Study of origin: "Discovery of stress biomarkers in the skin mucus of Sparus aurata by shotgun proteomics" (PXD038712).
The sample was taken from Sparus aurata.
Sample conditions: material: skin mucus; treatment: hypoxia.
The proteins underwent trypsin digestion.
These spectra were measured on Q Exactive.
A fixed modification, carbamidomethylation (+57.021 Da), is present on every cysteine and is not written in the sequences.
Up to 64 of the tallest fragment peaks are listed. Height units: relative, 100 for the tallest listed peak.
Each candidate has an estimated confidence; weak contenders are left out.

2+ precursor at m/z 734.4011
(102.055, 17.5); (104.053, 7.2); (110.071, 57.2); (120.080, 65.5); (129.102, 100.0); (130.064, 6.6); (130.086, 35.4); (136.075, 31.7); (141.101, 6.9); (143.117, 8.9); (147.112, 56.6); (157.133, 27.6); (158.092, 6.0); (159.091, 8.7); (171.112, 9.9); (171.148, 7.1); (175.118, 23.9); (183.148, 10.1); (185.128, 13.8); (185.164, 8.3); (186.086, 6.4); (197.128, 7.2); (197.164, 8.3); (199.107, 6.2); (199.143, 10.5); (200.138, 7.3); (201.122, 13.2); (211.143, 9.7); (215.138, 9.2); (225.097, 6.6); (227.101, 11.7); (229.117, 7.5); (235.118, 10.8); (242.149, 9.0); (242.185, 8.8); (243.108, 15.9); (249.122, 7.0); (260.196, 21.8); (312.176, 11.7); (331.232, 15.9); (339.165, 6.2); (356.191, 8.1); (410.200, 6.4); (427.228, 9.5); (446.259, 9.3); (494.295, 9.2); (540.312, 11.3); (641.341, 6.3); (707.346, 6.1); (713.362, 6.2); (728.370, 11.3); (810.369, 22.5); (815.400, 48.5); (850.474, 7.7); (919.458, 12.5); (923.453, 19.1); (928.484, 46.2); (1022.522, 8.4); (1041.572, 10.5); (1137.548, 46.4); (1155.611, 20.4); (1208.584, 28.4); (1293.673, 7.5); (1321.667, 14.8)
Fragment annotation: 175.12: y(1) | 641.34: y(5) | 728.37: y(6) | 815.40: y(7) | 928.48: y(8) | 1041.57: y(9) | 1155.61: y(10) | 185.13: b(2) | 427.23: b(4) | 540.31: b(5) | 1293.67: b(12) | 158.09: y(1)-NH3 | 410.20: b(4)-NH3 | 157.13: a(2) | 356.19: int IQN | 120.08: imm F | 136.08: imm Y
Putative peptide: AIQNLISSGVFYR
Probability: 99%
PTMs: none | Chemical formula: C67H106N18O19 | Theoretical neutral mass: 1466.7882 Da | Matched intensity: 32% | Bonds covered: 8 of 12 | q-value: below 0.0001 | Protein: NAD(P)H oxidoreductase RTN4IP1, mitochondrial (LOC115573975, A0A671WCM4) | Location: 337-349 | Observed mass: 1466.788 Da | Residues the ladder does not order: A1-I2, G9-Y12